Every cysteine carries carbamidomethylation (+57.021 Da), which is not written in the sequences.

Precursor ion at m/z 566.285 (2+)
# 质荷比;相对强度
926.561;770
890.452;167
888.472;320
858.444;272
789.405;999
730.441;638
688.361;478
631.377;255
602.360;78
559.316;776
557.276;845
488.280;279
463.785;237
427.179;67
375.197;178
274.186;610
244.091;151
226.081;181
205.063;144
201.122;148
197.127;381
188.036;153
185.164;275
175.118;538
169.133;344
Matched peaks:
  175.118 y1
  201.122 int(VT)
  226.081 b2-H2O
  244.091 b2
  375.197 y3
  427.179 b4-NH3
  488.280 y4
  557.276 precursor-H2O²⁺
  559.316 y5
  688.361 y6
  789.405 y7
  888.472 y8
Candidates, best first:
1. QDVTEALAER (confidence 0.99)
Modified residues: none
Monoisotopic mass: 1130.5568 Da
Bonds covered: 7 of 9
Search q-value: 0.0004
Neutral mass: 1130.555 Da
Order not fixed by the main ion series: Q1-D2, A8-E9

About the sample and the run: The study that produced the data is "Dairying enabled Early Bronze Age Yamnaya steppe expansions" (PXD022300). Enzyme used for proteolysis: trypsin. Measured on Q Exactive HF.